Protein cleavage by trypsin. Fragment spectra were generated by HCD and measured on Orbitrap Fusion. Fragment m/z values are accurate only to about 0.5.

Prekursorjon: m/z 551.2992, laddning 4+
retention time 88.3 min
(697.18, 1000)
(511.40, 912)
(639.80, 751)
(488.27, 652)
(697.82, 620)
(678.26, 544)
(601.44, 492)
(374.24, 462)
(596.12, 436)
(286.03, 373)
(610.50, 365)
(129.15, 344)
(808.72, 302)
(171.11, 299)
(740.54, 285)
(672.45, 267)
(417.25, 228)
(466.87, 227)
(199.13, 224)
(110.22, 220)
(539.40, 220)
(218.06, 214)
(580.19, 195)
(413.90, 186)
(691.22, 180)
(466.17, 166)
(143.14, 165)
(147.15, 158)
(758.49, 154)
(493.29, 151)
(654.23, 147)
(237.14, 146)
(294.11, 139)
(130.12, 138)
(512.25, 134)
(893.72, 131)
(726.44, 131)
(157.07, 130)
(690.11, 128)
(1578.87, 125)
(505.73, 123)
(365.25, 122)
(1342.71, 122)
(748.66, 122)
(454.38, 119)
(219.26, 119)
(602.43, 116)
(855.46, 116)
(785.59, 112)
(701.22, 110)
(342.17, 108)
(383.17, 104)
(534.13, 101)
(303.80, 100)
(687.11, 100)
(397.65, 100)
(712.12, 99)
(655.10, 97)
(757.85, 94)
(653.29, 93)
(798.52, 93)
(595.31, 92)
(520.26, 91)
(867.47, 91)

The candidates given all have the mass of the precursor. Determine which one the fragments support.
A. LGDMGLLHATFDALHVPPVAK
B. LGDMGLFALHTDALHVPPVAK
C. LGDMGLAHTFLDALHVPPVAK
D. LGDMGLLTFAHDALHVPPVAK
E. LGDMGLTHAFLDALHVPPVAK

E. The b and y ions that match come to 20 for A, 20 for B, 20 for C, 19 for D and 22 for E.

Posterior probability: 99%
Ions assigned:
- 147.15: y1
- 218.06: y2
- 511.40: y5
- 610.50: y6
- 374.24: y7^2+
- 580.19: y11^2+
- 654.23: y12^2+
- 757.85: y14^2+
- 505.73: y14^3+
- 808.72: y15^2+
- 539.40: y15^3+
- 893.72: y17^2+
- 596.12: y17^3+
- 639.80: y18^3+
- 678.26: y19^3+
- 697.18: y20^3+
- 171.11: b2
- 286.03: b3
- 417.25: b4
- 1342.71: b13
- 129.15: y1-18
- 493.29: y5-18
- 143.14: a2
- 110.22: H immonium
- 512.25: y5 isotope